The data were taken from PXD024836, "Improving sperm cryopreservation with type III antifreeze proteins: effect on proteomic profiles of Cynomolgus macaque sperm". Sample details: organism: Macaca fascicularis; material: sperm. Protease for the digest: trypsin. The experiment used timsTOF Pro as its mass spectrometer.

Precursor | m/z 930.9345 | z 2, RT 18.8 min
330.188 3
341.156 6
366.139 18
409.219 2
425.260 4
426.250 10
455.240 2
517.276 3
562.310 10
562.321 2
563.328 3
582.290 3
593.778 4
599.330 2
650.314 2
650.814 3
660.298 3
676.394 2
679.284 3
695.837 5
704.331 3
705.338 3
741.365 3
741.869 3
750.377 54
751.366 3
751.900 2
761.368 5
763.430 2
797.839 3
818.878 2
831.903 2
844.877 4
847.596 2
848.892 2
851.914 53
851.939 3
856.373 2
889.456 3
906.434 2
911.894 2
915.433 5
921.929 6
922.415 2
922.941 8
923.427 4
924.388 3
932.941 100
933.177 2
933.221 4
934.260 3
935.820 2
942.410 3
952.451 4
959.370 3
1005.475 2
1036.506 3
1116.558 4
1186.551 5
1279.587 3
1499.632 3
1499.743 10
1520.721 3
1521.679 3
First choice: GPWLQQDNC(cam)SLHHLR (0.90)
Modified residues: carbamidomethylation on C9 | Formula: C80H121N27O23S | Precursor mass error: -16.4 ppm | Matched intensity: 7% | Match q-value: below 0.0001 | Precursor neutral mass: 1859.854 Da
Matched peaks: b3 341.156, y3 425.260, y4 562.321, y11^2 704.331, prec-H2O^2 921.929, b8-NH3 922.415, y8 1036.506, y10 1279.587, y12 1520.721